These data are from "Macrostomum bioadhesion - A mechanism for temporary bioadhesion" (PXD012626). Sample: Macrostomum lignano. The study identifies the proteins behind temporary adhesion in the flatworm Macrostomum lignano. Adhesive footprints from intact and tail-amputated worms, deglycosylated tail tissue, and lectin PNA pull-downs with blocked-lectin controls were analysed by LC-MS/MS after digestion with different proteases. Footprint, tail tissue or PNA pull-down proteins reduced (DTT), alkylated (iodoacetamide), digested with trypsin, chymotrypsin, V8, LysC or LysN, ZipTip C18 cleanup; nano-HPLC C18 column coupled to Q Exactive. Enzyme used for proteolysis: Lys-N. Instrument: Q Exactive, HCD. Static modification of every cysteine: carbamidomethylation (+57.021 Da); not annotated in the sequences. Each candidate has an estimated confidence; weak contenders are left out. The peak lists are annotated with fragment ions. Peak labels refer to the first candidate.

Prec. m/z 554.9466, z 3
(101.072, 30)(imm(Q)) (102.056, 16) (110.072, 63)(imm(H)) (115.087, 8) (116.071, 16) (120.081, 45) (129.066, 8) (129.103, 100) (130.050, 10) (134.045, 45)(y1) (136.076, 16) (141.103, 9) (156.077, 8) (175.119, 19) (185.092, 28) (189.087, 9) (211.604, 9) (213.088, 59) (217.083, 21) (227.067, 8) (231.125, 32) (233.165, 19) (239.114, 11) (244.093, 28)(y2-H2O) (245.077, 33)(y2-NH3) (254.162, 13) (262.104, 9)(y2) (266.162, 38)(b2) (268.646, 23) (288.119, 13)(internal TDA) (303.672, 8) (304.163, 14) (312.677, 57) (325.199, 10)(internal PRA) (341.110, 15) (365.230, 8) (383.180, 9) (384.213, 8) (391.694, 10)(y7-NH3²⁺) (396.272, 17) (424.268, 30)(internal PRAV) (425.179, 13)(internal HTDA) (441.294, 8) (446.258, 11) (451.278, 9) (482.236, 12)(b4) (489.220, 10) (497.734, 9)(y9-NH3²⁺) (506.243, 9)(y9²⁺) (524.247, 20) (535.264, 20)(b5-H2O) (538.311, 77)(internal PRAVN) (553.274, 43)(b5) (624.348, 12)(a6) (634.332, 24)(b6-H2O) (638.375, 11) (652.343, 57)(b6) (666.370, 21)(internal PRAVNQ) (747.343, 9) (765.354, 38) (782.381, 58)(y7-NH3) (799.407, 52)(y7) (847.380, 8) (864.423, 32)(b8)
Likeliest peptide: KHTDAVPDPRAVNQD - very strong
Molecular formula: C69H111N23O25
Monoisotopic mass: 1661.8121 Da
Mass error: +3.5 ppm
Share of listed intensity explained: 50%
Backbone bonds with an ion: 7 of 14
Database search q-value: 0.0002
Observed mass: 1661.818 Da
Residues the ladder does not order: K1-H2, T3-D4, P7-D8, P9-N13